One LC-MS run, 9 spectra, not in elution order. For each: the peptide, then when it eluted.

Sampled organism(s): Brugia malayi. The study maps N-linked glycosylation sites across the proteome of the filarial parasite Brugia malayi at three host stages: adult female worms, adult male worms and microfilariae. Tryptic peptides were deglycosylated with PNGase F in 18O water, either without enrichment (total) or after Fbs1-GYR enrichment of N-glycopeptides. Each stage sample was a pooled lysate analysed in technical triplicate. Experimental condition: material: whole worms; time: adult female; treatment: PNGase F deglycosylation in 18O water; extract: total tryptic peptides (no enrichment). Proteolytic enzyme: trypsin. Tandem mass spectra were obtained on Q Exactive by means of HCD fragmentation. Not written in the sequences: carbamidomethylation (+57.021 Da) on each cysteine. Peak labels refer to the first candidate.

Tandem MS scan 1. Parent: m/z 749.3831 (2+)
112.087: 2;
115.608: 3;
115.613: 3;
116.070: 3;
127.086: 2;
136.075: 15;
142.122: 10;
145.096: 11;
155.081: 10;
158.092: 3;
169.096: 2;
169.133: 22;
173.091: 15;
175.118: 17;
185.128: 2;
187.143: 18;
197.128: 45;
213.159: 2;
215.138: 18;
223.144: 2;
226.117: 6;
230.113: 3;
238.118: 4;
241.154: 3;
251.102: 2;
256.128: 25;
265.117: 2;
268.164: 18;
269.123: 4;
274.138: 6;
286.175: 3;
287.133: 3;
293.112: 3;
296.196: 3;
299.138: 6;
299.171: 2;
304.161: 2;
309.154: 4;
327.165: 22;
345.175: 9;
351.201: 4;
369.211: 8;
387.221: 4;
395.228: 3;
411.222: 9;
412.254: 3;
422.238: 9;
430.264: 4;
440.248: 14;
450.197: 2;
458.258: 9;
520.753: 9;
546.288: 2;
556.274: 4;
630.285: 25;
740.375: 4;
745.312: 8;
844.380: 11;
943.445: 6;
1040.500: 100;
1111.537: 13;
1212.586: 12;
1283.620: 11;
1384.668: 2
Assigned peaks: 175.118 -> y1; 304.161 -> y2; 630.285 -> y4; 745.312 -> y5; 844.380 -> y6; 943.445 -> y7; 1040.500 -> y8; 520.753 -> y8^2+; 1111.537 -> y9; 556.274 -> y9^2+; 1212.586 -> y10; 1283.620 -> y11; 1384.668 -> y12; 215.138 -> b2; 286.175 -> b3; 387.221 -> b4; 458.258 -> b5; 158.092 -> y1-17; 287.133 -> y2-17; 450.197 -> y3-17; 197.128 -> b2-18; 268.164 -> b3-18; 369.211 -> b4-18; 440.248 -> b5-18; 187.143 -> a2; 430.264 -> a5; 740.375 -> precursor-18^2+; 145.096 -> TA-28 internal; 155.081 -> TA-18 internal; 169.096 -> AP internal; 173.091 -> TA internal; 256.128 -> TAT-18 internal; 265.117 -> YE-28 internal; 274.138 -> TAT internal; 293.112 -> YE internal; 296.196 -> PVV internal; 345.175 -> TATA internal; 411.222 -> PVVD internal; 112.087 -> imm(R-17); 136.075 -> imm(Y)
Peptide call: ITATAPVVDYYER, firm, 99%
RT (min): 65.4

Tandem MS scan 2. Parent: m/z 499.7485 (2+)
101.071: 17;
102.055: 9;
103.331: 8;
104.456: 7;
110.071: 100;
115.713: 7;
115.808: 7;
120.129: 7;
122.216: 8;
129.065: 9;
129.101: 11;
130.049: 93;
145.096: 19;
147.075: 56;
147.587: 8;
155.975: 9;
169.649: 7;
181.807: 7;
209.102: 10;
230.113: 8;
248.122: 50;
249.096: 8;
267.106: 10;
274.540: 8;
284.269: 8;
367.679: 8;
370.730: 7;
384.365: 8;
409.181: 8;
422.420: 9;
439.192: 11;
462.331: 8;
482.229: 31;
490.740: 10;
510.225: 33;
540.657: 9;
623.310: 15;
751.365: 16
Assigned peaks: 147.075 -> y1; 248.122 -> y2; 439.192 -> b4; 510.225 -> b5; 623.310 -> b6; 751.365 -> b7; 129.065 -> y1-18; 130.049 -> y1-17; 230.113 -> y2-18; 145.096 -> a2; 482.229 -> a5; 490.740 -> precursor-18^2+; 209.102 -> HA internal; 249.096 -> EH-18 internal; 267.106 -> EH internal; 409.181 -> AEHA internal; 101.071 -> imm(Q); 102.055 -> imm(E); 110.071 -> imm(H)
Peptide call: TAEHALQTQ, firm, 99%
RT (min): 20.7

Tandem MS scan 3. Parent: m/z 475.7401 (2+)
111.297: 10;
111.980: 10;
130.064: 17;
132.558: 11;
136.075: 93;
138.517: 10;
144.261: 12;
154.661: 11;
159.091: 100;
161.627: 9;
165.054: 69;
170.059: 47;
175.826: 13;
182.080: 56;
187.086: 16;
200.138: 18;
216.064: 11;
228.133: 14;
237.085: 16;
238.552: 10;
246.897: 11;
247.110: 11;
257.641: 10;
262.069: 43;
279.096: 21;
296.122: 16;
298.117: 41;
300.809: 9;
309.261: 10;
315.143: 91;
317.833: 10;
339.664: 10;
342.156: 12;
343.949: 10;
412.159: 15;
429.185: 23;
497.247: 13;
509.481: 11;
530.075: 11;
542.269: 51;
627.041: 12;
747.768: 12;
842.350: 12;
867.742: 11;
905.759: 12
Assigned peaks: 182.080 -> y1; 296.122 -> y2; 315.143 -> b2; 429.185 -> b3; 542.269 -> b4; 279.096 -> y2-17; 298.117 -> b2-17; 412.159 -> b3-17; 200.138 -> NI-28 internal; 228.133 -> NI internal; 136.075 -> imm(Y); 159.091 -> imm(W)
Peptide call: WQNIINY, firm, 99%
RT (min): 83.3

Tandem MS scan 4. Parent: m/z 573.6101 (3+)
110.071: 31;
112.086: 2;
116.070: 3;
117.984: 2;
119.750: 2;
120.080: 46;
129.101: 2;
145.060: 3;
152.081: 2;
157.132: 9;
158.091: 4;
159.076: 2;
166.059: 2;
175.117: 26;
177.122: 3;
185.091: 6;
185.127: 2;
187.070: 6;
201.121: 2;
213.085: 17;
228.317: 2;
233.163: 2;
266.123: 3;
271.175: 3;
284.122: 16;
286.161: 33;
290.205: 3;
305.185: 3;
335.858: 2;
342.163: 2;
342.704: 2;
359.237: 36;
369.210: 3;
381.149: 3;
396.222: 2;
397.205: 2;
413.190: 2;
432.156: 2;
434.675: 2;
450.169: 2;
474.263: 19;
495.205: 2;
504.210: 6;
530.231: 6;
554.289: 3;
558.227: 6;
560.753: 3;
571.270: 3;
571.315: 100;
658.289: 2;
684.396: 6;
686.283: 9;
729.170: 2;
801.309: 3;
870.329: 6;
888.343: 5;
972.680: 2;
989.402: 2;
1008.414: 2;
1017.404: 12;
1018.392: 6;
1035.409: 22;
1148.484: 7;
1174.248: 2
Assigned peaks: 175.117 -> y1; 359.237 -> y3; 474.263 -> y4; 571.315 -> y5; 286.161 -> y5^2+; 684.396 -> y6; 342.704 -> y6^2+; 145.060 -> b2; 558.227 -> b5; 686.283 -> b6; 801.309 -> b7; 888.343 -> b8; 1035.409 -> b9; 1148.484 -> b10; 158.091 -> y1-17; 271.175 -> y2-17; 554.289 -> y5-17; 870.329 -> b8-18; 1017.404 -> b9-18; 530.231 -> a5; 658.289 -> a6; 157.132 -> AI-28 internal; 159.076 -> GE-28 internal; 185.091 -> PD-28 internal; 185.127 -> AI internal; 187.070 -> GE internal; 213.085 -> PD internal; 266.123 -> HQ internal; 284.122 -> PDA internal; 381.149 -> HQN(+0.98) internal; 397.205 -> IPDA internal; 413.190 -> FHQ internal; 110.071 -> imm(H); 112.086 -> imm(R-17); 120.080 -> imm(F)
Peptide call: SGEFHQN(+0.98)SFIPDAIR, firm, 98%
RT (min): 71.0

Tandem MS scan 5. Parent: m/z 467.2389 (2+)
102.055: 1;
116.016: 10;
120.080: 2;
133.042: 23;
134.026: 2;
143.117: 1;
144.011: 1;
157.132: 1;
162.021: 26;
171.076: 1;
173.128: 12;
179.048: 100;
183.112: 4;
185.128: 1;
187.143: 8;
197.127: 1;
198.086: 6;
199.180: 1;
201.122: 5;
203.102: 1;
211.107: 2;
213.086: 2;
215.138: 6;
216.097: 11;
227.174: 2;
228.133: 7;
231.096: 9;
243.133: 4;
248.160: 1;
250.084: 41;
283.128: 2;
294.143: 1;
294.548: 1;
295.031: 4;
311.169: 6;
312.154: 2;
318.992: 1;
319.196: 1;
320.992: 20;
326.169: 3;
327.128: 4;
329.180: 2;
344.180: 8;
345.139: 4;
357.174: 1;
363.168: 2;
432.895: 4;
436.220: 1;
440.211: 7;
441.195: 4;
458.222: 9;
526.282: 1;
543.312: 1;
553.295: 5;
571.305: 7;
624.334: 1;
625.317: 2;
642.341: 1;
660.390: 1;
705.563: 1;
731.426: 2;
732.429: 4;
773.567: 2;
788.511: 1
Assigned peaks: 179.048 -> y1; 363.168 -> y3; 231.096 -> b2; 344.180 -> b3; 458.222 -> b4; 571.305 -> b5; 642.341 -> b6; 213.086 -> b2-18; 326.169 -> b3-18; 440.211 -> b4-18; 441.195 -> b4-17; 553.295 -> b5-18; 624.334 -> b6-18; 625.317 -> b6-17; 203.102 -> a2; 543.312 -> a5; 357.174 -> EIN internal; 102.055 -> imm(E); 133.042 -> imm(C(cam))
Peptide call: TEINIALC, firm, 99%
RT (min): 66.5

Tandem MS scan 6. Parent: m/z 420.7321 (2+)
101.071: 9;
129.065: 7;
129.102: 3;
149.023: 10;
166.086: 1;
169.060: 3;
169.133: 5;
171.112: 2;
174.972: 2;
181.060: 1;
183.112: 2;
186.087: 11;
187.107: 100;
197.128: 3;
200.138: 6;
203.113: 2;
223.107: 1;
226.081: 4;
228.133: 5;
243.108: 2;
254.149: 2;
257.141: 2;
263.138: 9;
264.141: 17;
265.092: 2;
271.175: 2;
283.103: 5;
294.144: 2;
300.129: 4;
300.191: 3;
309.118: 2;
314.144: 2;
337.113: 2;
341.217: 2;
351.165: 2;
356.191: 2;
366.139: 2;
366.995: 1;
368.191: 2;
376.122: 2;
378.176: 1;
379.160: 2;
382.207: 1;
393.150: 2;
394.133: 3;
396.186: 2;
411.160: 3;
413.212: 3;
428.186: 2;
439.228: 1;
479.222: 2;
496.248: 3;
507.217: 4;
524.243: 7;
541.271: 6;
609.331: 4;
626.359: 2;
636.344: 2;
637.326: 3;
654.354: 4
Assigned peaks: 187.107 -> y2; 300.191 -> y3; 129.065 -> b2; 186.087 -> b3; 314.144 -> b4; 428.186 -> b5; 541.271 -> b6; 654.354 -> b7; 411.160 -> b5-17; 524.243 -> b6-17; 636.344 -> b7-18; 637.326 -> b7-17; 101.071 -> a2; 626.359 -> a7; 200.138 -> NI-28 internal; 228.133 -> NI internal; 243.108 -> QN internal; 300.129 -> GQN internal; 341.217 -> NII internal; 356.191 -> QNI internal; 413.212 -> GQNI internal
Peptide call: GAGQNIIPA, firm, 99%
RT (min): 54.9

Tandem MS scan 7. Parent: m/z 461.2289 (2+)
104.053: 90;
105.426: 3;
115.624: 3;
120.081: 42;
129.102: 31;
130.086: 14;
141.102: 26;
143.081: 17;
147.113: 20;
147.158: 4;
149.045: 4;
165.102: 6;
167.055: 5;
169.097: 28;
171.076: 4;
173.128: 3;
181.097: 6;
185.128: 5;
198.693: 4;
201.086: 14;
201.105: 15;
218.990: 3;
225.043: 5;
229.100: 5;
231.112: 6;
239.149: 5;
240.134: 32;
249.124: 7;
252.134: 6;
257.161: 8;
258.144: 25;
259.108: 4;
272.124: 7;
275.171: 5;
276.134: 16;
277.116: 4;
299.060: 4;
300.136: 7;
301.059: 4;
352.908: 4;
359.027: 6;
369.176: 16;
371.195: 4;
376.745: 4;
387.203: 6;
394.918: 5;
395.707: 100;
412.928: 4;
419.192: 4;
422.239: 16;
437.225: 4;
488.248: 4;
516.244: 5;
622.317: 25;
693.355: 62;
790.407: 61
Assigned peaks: 147.113 -> y1; 275.171 -> y2; 422.239 -> y3; 622.317 -> y5; 693.355 -> y6; 790.407 -> y7; 395.707 -> y7^2+; 229.100 -> b2; 300.136 -> b3; 129.102 -> y1-18; 130.086 -> y1-17; 257.161 -> y2-18; 258.144 -> y2-17; 201.105 -> a2; 141.102 -> PA-28 internal; 143.081 -> AA internal; 169.097 -> PA internal; 201.086 -> AE internal; 240.134 -> PAA internal; 249.124 -> EF-28 internal; 259.108 -> EF-18 internal; 272.124 -> AAE internal; 276.134 -> FQ internal; 277.116 -> EF internal; 369.176 -> PAAE internal; 419.192 -> AAEF internal; 516.244 -> PAAEF internal; 104.053 -> imm(M); 120.081 -> imm(F)
Peptide call: MPAAEFQK, firm, 99%
RT (min): 38.4

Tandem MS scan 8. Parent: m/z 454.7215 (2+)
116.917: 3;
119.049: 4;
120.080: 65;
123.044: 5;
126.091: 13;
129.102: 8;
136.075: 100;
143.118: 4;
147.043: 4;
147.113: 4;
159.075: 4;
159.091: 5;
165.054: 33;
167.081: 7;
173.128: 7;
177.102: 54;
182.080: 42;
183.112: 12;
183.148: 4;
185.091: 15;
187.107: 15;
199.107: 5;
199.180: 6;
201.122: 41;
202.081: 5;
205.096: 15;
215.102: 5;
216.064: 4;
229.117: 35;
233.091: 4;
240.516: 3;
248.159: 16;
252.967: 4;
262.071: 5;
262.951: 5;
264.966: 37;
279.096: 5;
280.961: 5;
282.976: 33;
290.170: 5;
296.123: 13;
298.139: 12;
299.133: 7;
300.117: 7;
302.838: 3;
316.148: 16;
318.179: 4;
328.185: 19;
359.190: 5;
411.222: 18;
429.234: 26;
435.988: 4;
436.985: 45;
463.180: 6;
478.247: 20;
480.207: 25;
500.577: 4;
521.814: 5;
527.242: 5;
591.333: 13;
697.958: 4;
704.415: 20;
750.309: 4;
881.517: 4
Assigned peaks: 182.080 -> y1; 296.123 -> y2; 480.207 -> y4; 229.117 -> b2; 328.185 -> b3; 429.234 -> b4; 279.096 -> y2-17; 463.180 -> y4-17; 411.222 -> b4-18; 201.122 -> a2; 298.139 -> DVT-18 internal; 299.133 -> PSN internal; 316.148 -> DVT internal; 136.075 -> imm(Y)
Peptide call: IDVTPSNY, firm, 98%
RT (min): 57.4

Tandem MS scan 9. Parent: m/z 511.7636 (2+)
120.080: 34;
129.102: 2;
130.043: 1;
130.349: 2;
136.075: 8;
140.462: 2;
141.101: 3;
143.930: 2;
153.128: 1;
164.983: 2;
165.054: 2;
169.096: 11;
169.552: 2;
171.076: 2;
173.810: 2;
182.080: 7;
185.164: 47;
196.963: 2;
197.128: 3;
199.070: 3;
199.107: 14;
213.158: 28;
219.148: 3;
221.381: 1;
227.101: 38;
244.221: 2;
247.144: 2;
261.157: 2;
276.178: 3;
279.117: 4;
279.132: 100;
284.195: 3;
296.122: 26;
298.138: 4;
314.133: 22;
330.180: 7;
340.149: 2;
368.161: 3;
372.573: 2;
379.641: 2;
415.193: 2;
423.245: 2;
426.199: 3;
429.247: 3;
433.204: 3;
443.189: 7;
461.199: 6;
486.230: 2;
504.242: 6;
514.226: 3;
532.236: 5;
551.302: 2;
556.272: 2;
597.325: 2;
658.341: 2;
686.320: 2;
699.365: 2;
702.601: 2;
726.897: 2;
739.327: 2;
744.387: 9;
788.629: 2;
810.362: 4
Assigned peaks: 182.080 -> y1; 279.132 -> y2; 426.199 -> y3; 739.327 -> y6; 810.362 -> y7; 213.158 -> b2; 284.195 -> b3; 597.325 -> b6; 744.387 -> b7; 185.164 -> a2; 141.101 -> AP-28 internal; 169.096 -> AP internal; 199.107 -> PE-28 internal; 227.101 -> PE internal; 296.122 -> PES-18 internal; 298.138 -> APE internal; 314.133 -> PES internal; 461.199 -> PESF internal; 120.080 -> imm(F); 136.075 -> imm(Y)
Peptide call: LVAPESFPY, good, 95%
RT (min): 85.9